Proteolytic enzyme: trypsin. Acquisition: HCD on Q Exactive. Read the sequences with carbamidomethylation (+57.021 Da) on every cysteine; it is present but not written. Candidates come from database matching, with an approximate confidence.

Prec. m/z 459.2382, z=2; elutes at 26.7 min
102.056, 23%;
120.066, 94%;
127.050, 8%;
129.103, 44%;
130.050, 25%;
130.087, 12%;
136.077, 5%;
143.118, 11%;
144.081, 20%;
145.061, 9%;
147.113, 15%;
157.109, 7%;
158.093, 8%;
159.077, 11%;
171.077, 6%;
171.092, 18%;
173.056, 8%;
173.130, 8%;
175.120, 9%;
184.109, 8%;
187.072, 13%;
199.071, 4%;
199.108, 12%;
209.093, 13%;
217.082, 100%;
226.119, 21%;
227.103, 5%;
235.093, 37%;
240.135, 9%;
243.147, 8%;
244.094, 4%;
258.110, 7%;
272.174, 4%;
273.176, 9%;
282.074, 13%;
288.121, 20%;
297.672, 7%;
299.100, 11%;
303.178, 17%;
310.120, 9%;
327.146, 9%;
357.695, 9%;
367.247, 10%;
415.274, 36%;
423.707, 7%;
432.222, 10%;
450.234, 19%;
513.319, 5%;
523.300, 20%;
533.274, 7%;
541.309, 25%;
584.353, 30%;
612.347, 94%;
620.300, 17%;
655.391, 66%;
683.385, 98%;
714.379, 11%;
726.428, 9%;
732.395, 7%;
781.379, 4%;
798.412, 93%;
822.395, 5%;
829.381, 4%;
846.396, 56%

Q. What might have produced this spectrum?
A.
1. RPISSAADT [confident]

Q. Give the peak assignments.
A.
m/z 102.056: y1-H2O
m/z 120.066: y1
m/z 159.077: int(SA)
m/z 187.072: int(AD)
m/z 217.082: y2-H2O
m/z 235.093: y2
m/z 258.110: int(AAD)
m/z 288.121: y3-H2O
m/z 297.672: b6-H2O++
m/z 367.247: b3
m/z 450.234: prec-H2O++
m/z 513.319: a5
m/z 523.300: b5-H2O
m/z 541.309: b5
m/z 584.353: a6
m/z 612.347: b6
m/z 655.391: a7
m/z 683.385: b7
m/z 781.379: b8-NH3
m/z 798.412: b8